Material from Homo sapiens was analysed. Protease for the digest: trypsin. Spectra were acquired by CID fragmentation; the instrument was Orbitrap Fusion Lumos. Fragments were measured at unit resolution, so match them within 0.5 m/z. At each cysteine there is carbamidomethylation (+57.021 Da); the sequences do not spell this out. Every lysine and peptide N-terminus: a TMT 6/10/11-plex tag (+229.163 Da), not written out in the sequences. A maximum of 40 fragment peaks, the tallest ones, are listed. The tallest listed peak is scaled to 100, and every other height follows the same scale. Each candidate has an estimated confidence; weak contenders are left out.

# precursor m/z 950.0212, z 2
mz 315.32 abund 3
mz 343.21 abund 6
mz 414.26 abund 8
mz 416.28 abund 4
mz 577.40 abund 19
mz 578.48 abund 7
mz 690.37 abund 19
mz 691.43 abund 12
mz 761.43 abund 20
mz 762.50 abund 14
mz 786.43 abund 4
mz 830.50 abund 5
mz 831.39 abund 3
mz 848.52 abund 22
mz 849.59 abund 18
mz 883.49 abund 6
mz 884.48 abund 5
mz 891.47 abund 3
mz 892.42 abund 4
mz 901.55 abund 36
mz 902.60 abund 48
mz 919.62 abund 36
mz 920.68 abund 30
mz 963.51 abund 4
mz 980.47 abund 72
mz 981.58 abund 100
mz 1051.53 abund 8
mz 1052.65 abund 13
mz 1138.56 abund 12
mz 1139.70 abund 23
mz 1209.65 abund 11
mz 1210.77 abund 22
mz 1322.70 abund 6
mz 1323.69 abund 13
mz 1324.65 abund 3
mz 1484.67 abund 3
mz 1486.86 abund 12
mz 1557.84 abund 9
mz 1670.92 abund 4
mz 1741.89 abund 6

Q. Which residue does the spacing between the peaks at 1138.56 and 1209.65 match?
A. Difference 71.09, in line with alanine (A) (residue mass 71.04).

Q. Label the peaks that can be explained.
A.
- 416.28: y4
- 786.43: y7 +PLC
- 883.49: y8 +P
- 980.47: y9 +P
- 1051.53: y10 +A
- 1138.56: y11 +S
- 1209.65: y12 +A
- 1322.70: y13 +L
- 343.21: b1 +L
- 414.26: b2 +A
- 577.40: b3 +Y
- 690.37: b4 +L
- 761.43: b5 +A
- 848.52: b6 +S
- 919.62: b7 +A
- 1210.77: b10 +PPP
- 1323.69: b11 +L
- 963.51: y9-NH3
- 830.50: b6-H2O
- 901.55: b7-H2O
- 315.32: a1
- 891.47: a7
- 578.48: b3 13C
- 831.39: b6-H2O 13C
- 1324.65: b11 13C

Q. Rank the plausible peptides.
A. LAYLASAPPPLCPSGR
Chance of being right: 0.99